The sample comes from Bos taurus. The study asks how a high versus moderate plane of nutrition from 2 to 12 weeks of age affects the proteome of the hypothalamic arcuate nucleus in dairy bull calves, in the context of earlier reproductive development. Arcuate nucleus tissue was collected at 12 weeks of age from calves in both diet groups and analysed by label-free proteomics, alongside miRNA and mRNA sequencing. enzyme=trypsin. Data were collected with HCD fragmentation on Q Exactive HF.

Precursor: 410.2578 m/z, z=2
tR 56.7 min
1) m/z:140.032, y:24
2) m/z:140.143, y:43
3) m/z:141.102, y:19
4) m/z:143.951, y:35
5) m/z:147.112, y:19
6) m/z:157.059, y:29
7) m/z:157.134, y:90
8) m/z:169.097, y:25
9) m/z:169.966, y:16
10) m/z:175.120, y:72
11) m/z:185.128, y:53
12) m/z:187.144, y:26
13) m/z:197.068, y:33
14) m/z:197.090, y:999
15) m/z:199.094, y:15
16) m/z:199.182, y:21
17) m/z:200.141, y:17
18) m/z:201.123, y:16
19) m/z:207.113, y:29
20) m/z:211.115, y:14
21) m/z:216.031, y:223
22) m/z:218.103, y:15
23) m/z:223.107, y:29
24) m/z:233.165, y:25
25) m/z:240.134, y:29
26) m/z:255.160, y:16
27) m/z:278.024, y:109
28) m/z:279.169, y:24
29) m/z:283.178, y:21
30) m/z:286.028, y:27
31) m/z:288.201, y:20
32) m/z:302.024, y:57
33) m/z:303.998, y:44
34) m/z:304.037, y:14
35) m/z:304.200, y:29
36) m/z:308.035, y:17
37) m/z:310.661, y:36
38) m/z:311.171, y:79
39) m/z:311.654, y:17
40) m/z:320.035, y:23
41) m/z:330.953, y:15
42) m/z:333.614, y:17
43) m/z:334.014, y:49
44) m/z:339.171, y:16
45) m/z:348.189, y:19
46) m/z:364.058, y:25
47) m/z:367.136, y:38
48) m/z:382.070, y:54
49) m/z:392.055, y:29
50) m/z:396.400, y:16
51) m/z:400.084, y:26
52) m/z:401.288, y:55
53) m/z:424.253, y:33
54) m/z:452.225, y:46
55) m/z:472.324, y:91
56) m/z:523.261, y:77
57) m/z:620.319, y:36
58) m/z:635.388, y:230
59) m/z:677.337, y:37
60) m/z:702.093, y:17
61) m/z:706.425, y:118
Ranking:
* LAYAIIR [99%]
Monoisotopic mass: 818.5014 Da; Cleavages seen: 6 of 6; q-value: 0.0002; Observed mass: 818.501 Da
Peak assignments:
157.134 a2
175.120 y1
185.128 b2
288.201 y2
348.189 b3
401.288 y3
472.324 y4
635.388 y5
706.425 y6